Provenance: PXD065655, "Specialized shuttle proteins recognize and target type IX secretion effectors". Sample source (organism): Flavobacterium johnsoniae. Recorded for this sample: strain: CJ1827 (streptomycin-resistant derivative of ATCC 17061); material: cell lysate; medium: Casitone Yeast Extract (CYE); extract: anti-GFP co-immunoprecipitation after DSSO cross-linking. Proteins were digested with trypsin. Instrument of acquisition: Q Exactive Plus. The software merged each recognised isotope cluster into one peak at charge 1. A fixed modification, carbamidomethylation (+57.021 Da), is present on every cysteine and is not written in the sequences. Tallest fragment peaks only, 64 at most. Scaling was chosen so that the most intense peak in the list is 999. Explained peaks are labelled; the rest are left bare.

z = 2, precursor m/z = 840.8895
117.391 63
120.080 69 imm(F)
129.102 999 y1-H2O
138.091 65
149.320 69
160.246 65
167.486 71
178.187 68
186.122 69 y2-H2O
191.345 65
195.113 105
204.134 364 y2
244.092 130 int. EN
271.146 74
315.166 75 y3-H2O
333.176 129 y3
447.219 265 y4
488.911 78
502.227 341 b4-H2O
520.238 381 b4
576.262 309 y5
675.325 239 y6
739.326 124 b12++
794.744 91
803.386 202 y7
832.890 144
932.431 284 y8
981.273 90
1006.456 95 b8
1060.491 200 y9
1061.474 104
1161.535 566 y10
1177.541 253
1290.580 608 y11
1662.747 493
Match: (+27.99)-SFKETQEQVENEGK
Certainty: 80%
Lower-ranked matches: S(+27.99)FKETQEQVENEGK (confidence 5%)
Positional isomers that this scan does not fully resolve.
Protein: Carboxyl-terminal processing protease (SAMN05444388_101511, A0A1M5GQG6); Position in protein: 635-648; Taxon: Flavobacterium johnsoniae; Neutral mass: 1679.764 Da